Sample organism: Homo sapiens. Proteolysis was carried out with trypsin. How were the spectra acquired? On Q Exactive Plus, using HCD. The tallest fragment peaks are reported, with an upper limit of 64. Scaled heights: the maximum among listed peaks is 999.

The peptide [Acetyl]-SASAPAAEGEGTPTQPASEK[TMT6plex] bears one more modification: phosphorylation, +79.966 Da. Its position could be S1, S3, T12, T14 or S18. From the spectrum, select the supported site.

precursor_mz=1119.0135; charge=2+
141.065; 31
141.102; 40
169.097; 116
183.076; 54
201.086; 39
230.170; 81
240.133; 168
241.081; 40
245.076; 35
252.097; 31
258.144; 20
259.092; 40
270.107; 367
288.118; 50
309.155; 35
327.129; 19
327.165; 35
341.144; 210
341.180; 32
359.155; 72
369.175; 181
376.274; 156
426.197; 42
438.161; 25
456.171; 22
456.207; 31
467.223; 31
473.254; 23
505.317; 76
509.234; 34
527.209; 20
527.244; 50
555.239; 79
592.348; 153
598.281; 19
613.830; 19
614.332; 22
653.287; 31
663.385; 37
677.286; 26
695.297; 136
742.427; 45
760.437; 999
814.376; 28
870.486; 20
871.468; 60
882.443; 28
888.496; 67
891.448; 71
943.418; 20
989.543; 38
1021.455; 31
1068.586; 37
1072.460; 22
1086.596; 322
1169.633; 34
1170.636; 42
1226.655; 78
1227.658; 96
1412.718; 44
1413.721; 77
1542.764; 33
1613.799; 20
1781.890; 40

Modification at T12 explains y(7) at 989.543 and y(8) at 1086.596; modification at T14 does not. On the basis of y(3) at 592.348, y(5) at 760.437 and y(8) at 1086.596, the site that fits is T12, not S18. T12, not S3, is consistent with b(3) at 288.118, b(4) at 359.155 and b(6) at 527.244. Site = T12; peptide = [Acetyl]-SASAPAAEGEGT[Phospho]PTQPASEK[TMT6plex].

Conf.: almost certain
Fragment annotation: 141.102: internal AP-CO; 169.097: internal AP; 183.076: b(2)-H2O; 201.086: b(2); 230.170: whole tag; 240.133: internal APA; 270.107: b(3)-H2O; 288.118: b(3); 309.155: internal PTQ-H2O; 327.165: internal PTQ; 341.144: b(4)-H2O; 359.155: b(4); 369.175: internal PAAE; 376.274: y(1); 426.197: internal PAAEG; 456.207: b(5); 505.317: y(2); 509.234: b(6)-H2O; 527.244: b(6); 555.239: internal PAAEGE; 592.348: y(3); 598.281: b(7); 613.830: y(10)-H3PO4²⁺; 614.332: y(10)-H3PO4²⁺ isotope; 663.385: y(4); 742.427: y(5)-H2O; 760.437: y(5); 870.486: y(6)-H2O; 871.468: y(6)-NH3; 888.496: y(6); 989.543: y(7); 1068.586: y(8)-H2O; 1086.596: y(8); 1169.633: y(9)-H3PO4; 1170.636: y(9)-H3PO4 isotope; 1226.655: y(10)-H3PO4; 1227.658: y(10)-H3PO4 isotope; 1412.718: y(12)-H3PO4